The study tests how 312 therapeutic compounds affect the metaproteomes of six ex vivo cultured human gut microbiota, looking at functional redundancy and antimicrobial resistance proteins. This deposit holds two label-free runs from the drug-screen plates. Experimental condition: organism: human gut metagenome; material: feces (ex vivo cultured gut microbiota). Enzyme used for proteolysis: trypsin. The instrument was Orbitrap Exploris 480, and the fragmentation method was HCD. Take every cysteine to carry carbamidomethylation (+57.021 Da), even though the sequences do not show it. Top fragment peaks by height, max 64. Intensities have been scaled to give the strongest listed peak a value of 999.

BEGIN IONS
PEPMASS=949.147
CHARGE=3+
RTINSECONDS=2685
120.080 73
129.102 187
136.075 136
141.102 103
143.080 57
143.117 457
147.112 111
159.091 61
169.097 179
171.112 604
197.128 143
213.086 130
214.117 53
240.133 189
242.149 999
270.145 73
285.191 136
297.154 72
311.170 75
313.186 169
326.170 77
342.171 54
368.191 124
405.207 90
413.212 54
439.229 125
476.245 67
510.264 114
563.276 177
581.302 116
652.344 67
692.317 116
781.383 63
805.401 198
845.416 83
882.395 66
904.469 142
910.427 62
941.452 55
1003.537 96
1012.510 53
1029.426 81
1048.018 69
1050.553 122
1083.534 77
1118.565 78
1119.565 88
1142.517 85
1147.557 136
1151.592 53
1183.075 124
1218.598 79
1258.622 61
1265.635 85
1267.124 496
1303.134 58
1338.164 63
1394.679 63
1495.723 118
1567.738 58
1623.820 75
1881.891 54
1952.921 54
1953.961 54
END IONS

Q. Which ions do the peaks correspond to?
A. 120.080 is F immonium, 129.102 is y1-H2O, 141.102 is int(AP-CO), 143.080 is int(AA), 143.117 is a2, 147.112 is y1, 169.097 is int(AP), 171.112 is b2, 214.117 is int(AAA), 240.133 is int(AAP), 242.149 is b3, 285.191 is a4, 297.154 is int(PAAG), 311.170 is int(AAPA), 313.186 is b4, 368.191 is int(PAAGA), 405.207 is y4, 439.229 is int(PAAGAA), 476.245 is y5, 563.276 is y6, 692.317 is y7, 805.401 is y8, 904.469 is y9, 941.452 is y17^2, 1003.537 is y10, 1048.018 is y20^2, 1083.534 is y21^2, 1118.565 is y11, 1119.565 is y11+i, 1147.557 is y23^2, 1183.075 is y24^2, 1218.598 is y25^2, 1265.635 is y12, 1267.124 is y26^2, 1338.164 is y28^2, 1394.679 is y13, 1495.723 is y14, 1623.820 is y15, 1881.891 is y17, 1952.921 is y18

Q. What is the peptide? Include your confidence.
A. AVAAPAAGAAAAAEEKTEFDVVLESAGSNK - high, 99%

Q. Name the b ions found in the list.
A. b2, b3 and b4.

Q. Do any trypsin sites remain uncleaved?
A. Missed after K16; count 1.

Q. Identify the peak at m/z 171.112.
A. m/z 171.112: b2, the first 2 residues (AV), charge 1+.

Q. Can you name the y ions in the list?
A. y1, y4, y5, y6, y7, y8, y9, y10, y11, y12, y13, y14, y15, y17, y18, y20, y21, y23, y24, y25, y26 and y28.